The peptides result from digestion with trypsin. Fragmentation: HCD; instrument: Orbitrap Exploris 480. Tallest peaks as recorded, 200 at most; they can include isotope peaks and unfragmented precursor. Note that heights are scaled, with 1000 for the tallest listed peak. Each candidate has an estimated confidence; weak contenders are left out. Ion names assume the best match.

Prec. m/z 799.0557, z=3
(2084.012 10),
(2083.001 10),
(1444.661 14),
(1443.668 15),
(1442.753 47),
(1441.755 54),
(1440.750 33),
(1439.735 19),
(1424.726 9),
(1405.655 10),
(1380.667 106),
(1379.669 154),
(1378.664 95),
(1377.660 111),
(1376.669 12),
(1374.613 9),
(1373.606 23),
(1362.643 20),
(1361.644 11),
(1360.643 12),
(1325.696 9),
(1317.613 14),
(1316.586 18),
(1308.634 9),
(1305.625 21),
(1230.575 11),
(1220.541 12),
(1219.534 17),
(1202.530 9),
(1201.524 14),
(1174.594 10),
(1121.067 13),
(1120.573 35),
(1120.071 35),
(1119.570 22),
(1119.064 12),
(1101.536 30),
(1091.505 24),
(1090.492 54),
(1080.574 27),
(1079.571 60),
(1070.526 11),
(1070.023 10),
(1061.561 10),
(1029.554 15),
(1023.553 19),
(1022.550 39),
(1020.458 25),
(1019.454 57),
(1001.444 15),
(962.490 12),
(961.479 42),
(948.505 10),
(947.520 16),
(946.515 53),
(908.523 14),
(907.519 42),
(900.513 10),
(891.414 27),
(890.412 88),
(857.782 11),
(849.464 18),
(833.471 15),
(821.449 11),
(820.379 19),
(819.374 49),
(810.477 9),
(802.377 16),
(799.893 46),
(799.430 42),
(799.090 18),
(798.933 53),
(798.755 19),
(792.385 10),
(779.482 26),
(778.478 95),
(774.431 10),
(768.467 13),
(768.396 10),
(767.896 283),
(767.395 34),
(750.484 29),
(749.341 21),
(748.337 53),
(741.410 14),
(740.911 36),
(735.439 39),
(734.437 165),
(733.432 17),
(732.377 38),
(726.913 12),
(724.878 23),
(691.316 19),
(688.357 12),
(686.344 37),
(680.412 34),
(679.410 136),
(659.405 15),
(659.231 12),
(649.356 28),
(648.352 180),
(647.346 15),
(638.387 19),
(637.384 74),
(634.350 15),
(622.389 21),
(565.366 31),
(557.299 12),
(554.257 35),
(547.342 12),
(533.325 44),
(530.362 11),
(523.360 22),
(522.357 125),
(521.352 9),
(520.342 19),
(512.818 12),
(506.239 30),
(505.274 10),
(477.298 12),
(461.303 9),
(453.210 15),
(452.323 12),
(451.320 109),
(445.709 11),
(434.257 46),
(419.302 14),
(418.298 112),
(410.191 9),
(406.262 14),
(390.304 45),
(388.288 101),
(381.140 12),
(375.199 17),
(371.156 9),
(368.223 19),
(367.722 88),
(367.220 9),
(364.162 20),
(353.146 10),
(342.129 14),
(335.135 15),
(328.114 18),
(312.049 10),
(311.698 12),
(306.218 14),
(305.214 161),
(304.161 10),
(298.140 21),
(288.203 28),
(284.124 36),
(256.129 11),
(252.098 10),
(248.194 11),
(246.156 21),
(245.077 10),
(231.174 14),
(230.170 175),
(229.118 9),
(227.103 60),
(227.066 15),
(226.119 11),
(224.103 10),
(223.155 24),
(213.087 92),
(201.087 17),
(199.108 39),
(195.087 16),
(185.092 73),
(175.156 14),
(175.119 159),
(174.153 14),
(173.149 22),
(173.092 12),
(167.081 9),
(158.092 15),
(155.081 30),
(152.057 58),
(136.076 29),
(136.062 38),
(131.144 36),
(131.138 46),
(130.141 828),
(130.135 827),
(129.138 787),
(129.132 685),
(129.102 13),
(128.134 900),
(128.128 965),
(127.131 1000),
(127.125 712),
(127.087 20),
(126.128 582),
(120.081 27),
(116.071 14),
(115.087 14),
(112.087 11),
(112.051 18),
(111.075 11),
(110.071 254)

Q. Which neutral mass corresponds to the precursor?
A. It is 2394.145 Da, since (m/z − 1.00728) × 3 gives that value.

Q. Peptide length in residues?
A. Number of residues: 20.

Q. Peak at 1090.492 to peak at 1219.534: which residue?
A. The separation is 129.042, consistent with glutamate (E) at residue mass 129.043.

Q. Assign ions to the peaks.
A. y1 175.119; y3 453.210; y4 554.257; y5 691.316; y6 748.337; y7 819.374; y7^2 410.191; y8 890.412; y8^2 445.709; y9 1019.454; y10 1090.492; y11 1219.534; y12 1316.586; y13 1373.606; b1 418.298; b2 565.366; b3 622.389; b4 679.410; b5 778.478; b6 907.519; b7 1022.550; b8 1079.571; y1-17 158.092; y9-18 1001.444; y11-18 1201.524; b8-18 1061.561; a1 390.304; a5 750.484; int GPE 284.124; int PEA 298.140; imm(H) 110.071; imm(R-17) 112.087; imm(F) 120.081; imm(Y) 136.076; whole tag 305.214; reporter ion 126.128; reporter ion 127.125; reporter ion 127.131; reporter ion 128.128; reporter ion 128.134; reporter ion 129.132; reporter ion 129.138; reporter ion 130.135; reporter ion 130.141; reporter ion 131.138; reporter ion 131.144; imm(H)+i 111.075; whole tag+i 306.218; b1+i 419.302; b4+i 680.412; y6+i 749.341; b5+i 779.482; y7+i 820.379; y8+i 891.414; b6+i 908.523; y9+i 1020.458; b7+i 1023.553; b8+i 1080.574; y11-18+i 1202.530; y11+i 1220.541; y13+i 1374.613

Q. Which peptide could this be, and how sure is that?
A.
#1 [+304.2071]-IFGGVEDGPEAEAAGHTYDR | 99%

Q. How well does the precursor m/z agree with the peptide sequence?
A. The theoretical m/z is 799.0544, which gives an error of +1.7 ppm.

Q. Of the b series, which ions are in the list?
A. b1, b2, b3, b4, b5, b6, b7 and b8.

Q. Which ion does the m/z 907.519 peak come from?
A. m/z 907.519 is due to b6, that is, the first 6 residues (IFGGVE), charge 1+.